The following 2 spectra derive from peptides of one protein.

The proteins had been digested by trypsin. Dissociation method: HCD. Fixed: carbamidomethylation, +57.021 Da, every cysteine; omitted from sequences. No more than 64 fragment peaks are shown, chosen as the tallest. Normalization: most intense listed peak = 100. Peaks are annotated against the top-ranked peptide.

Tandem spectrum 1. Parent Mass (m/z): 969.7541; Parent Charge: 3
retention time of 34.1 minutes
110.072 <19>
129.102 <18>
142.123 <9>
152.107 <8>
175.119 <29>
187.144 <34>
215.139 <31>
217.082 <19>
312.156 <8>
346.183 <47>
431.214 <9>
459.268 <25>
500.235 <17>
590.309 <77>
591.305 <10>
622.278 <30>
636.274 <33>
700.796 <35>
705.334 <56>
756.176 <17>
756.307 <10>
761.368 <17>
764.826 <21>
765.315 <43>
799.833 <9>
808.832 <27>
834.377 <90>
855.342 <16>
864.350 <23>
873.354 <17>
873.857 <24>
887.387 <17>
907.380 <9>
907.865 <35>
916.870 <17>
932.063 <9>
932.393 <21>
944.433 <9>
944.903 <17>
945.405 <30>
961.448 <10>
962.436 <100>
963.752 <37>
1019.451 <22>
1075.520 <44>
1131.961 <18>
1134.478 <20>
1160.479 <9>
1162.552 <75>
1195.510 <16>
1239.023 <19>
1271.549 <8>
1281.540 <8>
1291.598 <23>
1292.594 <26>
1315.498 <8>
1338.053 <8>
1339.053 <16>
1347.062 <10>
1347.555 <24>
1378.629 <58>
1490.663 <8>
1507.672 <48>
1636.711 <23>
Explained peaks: 962.436 y(8), 834.377 y(7), 590.309 y(5), 1162.552 y(10), 1378.629 y(12), 705.334 y(6), 1507.672 y(13), 346.183 y(3), 1075.520 y(9), 765.315 b(13)^2, 963.752 precursor-H2O^3, 907.865 b(16)-H2O^2, 700.796 b(12)^2, 187.144 a(2), 636.274 b(11)^2, 215.139 b(2), 945.405 y(8)-NH3, 175.119 y(1), 808.832 b(14)^2, 1292.594 y(11) M+1, 459.268 y(4), 1347.555 y(23)^2 M+1, 873.857 b(15)^2 M+1, 1291.598 y(11), 1636.711 y(14), 864.350 b(15)-H2O^2, 1019.451 b(9), 932.393 y(24)^3 M+1, 1134.478 b(10), 1239.023 y(21)^2, 217.082 internal TD, 110.072 immonium H, 761.368 b(7), 944.903 y(16)^2, 916.870 b(16)^2, 500.235 b(5)-H2O, 873.354 b(15)^2, 887.387 y(15)^2, 1195.510 y(20)^2, 1347.062 y(23)^2, 756.307 b(13)-H2O^2, 932.063 y(24)^3, 799.833 b(14)-H2O^2, 431.214 b(4), 944.433 y(8)-H2O, 312.156 b(3)-H2O, 1271.549 b(11), 1338.053 y(23)-H2O^2, 1281.540 b(22)^2
Peptide call: LTDTSKDEEN(deam)HEESESLQEDMLGNR - 0.99

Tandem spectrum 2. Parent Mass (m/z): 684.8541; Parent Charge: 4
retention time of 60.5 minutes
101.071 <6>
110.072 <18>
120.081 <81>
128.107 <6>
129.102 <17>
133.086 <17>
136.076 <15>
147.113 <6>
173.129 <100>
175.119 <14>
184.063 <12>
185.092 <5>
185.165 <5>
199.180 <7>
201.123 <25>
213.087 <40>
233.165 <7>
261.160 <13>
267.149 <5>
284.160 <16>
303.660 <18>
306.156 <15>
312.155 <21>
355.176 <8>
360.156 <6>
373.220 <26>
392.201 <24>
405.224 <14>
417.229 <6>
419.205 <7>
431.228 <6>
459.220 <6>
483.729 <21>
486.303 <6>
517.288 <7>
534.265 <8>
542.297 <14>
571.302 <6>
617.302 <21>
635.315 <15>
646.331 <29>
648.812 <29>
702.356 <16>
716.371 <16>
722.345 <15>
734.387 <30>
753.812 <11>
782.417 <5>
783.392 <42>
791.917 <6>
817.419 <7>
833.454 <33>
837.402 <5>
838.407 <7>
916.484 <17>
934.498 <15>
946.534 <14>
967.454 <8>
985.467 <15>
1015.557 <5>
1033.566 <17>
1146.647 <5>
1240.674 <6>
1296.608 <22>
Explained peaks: 173.129 a(2), 120.081 immonium F, 783.392 y(6), 213.087 internal PD, 734.387 b(7), 648.812 y(10)^2, 646.331 y(5), 373.220 y(3), 201.123 b(2), 392.201 y(6)^2, 1296.608 y(10), 312.155 internal PDV, 110.072 immonium H, 1033.566 b(10), 916.484 b(9)-H2O, 716.371 b(7)-H2O, 985.467 y(7), 722.345 y(11)^2, 635.315 internal PAHVET, 306.156 internal PAH, 934.498 b(9), 405.224 internal VPAH, 175.119 y(1), 261.160 internal LF, 967.454 y(7)-H2O, 534.265 y(8)-NH3^2, 817.419 b(8)-H2O, 517.288 b(10)^2, 233.165 internal LF-CO, 459.220 internal FPDV, 360.156 internal FPD, 486.303 y(4), 1146.647 b(11), 1015.557 b(10)-H2O, 185.092 internal PD-CO
Peptide call: TVPAHVETVVLFFPDVW(ox)HCLPTR - 0.90

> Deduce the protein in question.
Cell division cycle and apoptosis regulator protein 1 (CCAR1, Q8IX12, Homo sapiens).

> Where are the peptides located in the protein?
TVPAHVETVVLFFPDVWHCLPTR (561-583), LTDTSKDEENHEESESLQEDMLGNR (979-1003).

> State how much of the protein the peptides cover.
Covered residues: 48/1150 (4%).